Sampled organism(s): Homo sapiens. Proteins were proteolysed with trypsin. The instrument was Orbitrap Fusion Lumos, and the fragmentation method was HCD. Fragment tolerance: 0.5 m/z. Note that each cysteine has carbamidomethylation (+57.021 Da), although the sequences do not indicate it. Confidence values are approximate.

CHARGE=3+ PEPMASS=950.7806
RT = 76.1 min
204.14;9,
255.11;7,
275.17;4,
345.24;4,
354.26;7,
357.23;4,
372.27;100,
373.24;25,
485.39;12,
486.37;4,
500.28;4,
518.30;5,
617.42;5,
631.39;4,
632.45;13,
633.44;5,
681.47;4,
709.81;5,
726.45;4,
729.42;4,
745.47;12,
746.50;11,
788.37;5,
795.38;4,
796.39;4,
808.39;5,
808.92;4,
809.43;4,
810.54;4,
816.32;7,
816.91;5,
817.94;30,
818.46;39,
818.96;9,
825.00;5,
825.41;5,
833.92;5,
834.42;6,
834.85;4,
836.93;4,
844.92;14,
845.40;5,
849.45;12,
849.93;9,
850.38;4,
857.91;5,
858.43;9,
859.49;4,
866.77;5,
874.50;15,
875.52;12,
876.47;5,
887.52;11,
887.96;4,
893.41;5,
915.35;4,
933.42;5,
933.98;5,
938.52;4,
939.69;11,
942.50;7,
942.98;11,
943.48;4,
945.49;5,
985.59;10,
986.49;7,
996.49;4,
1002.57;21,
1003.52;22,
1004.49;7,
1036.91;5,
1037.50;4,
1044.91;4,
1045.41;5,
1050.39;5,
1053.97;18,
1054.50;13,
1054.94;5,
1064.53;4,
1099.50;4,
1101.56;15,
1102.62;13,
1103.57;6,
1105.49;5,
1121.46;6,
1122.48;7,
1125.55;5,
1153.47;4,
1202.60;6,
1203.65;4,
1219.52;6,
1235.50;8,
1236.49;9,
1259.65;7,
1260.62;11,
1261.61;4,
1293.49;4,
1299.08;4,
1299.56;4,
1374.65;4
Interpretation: (+43.01)-GGPPGQFHDNANGGQNGTVQEIM(+15.99)IPAGK, 0.50
Neutral mass: 2849.320 Da
Explained peaks: y4+ 372.27; y4+ iso1 373.24; y9+ 1002.57; y8+ 874.50; y10+ 1101.56; y6+ 632.45; y10+ iso1 1102.62; y5+ 485.39; y7+ 745.47; y9-NH3+ 985.59; y2+ 204.14; b12+ 1235.50; b3+ 255.11; y4-H2O+ 354.26; y9-NH3+ iso1 986.49; y12+ 1259.65; y11+ 1202.60; b11+ 1121.46; b17++ 825.00; y6+ iso1 633.44; b10+ 1050.39; y3+ 275.17; y5+ iso1 486.37; y11+ iso1 1203.65; b16++ 796.39